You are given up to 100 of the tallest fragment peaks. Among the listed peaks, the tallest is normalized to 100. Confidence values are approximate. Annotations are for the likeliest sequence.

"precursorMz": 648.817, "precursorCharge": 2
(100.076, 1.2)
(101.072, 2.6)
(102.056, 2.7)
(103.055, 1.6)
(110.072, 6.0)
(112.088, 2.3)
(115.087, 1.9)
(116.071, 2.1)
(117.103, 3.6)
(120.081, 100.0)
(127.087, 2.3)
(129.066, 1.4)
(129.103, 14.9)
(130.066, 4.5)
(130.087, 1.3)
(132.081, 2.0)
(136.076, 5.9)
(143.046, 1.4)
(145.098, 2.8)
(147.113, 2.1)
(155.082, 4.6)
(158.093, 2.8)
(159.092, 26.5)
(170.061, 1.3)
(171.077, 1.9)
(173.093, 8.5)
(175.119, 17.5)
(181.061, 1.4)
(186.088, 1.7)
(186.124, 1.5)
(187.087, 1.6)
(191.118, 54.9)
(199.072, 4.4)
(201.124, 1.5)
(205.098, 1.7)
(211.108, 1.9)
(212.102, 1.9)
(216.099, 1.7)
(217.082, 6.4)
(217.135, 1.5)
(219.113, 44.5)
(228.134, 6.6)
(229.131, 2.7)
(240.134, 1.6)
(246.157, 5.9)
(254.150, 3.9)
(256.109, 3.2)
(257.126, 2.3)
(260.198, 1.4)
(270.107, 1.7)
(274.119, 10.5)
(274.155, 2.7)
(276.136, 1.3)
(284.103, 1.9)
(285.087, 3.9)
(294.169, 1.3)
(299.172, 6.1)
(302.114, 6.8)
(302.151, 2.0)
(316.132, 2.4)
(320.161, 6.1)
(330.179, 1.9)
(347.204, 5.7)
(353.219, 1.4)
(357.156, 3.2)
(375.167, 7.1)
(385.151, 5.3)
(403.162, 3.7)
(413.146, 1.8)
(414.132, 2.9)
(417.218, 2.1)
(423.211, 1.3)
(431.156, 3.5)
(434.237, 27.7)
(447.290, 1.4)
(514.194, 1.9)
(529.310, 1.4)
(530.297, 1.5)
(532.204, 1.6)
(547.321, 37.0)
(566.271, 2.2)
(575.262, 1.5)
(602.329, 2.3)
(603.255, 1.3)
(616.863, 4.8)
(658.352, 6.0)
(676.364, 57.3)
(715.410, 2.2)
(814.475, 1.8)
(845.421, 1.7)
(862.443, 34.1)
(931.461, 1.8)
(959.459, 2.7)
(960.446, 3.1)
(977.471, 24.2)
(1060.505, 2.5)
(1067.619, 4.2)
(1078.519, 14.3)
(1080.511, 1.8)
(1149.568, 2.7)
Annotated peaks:
175.119	y1
375.167	b3
228.134	b2
136.076	imm(Y)
357.156	b3-H2O
158.093	y1-NH3
102.056	imm(E)
959.459	b9
101.072	a1
112.088	imm(R-NH3)
211.108	b2-NH3
931.461	a9
Best match: QVM(ox)EEAALAYR
Reliability: 0.85
Formula: C55H89N15O19S; Theoretical neutral mass: 1295.6180 Da; Bonds covered: 4 of 10; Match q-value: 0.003; From protein: Putative nickel insertion protein (NITMOv2_0483, A0A0K2G7U4); Species: Nitrospira moscoviensis
Probably co-isolated: FATNWELSTAR, 2+, precursor 648.32. Ions: b2 219.113, y2 246.157, b3 320.161, y3 347.204, y4 434.237, y5 547.321, y6 676.364, y7 862.443

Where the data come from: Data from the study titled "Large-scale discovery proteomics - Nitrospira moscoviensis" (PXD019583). The sample was sourced from Nitrospira moscoviensis. The sample was digested using trypsin. The mass spectrometer used for acquisition was Q Exactive.